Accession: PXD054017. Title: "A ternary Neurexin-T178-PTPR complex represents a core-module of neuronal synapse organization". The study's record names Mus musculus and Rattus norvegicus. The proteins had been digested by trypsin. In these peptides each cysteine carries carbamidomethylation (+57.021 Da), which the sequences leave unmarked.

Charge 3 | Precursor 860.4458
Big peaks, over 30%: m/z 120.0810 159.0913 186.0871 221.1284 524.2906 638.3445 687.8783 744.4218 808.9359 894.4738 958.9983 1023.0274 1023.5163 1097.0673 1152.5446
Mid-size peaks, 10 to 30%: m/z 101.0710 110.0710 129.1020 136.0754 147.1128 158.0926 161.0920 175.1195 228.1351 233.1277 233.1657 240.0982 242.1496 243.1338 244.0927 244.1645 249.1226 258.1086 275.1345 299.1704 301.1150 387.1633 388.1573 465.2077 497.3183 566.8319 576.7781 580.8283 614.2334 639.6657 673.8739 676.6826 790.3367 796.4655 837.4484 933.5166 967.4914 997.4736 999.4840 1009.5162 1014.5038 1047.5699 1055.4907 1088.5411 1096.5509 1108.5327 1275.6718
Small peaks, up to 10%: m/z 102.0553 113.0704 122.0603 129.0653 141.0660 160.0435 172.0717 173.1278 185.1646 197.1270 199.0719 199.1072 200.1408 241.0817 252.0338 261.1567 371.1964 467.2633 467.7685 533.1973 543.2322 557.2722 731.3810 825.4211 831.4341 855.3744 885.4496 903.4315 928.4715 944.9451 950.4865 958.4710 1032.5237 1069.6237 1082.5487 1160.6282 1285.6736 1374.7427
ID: IQVRLGEHNIDVLEGNEQFINAA [high]
Mods: none
Mass error: +0.6 ppm
Explained intensity: 53%
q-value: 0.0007
Protein match: Trypsin (P00761)
Organism: Sus scrofa
Measured neutral mass: 2578.316 Da
Specificity: one end was not made by the enzyme
Order not shown by the fragments: I1-Q2, V3-R4, L5-E7
Labelled peaks: Q immonium (101.0710) | E immonium (102.0553) | H immonium (110.0710) | F immonium (120.0810) | internal NA-CO (158.0926) | y2 (161.0920) | internal GN (172.0717) | internal NA (186.0871) | internal QV-CO (200.1408) | internal QV (228.1351) | b2 (242.1496) | internal LE (243.1338) | internal NE (244.0927) | y3-NH3 (258.1086) | y3 (275.1345) | internal INA (299.1704) | internal EGN (301.1150) | y4-NH3 (371.1964) | b8++ (467.2633) | b8++ 13C (467.7685) | b4 (497.3183) | b9++ (524.2906) | b10++ (580.8283) | b11++ (638.3445) | b12++ (687.8783) | b13++ (744.4218) | b7 (796.4655) | b14++ (808.9359) | b15++ (837.4484) | b16++ (894.4738) | b8 (933.5166) | b17-NH3++ (950.4865) | b17++ (958.9983) | b18-NH3++ (1014.5038) | b18++ (1023.0274) | b9 (1047.5699) | b19++ (1096.5509) | b11 (1275.6718) | b12 (1374.7427)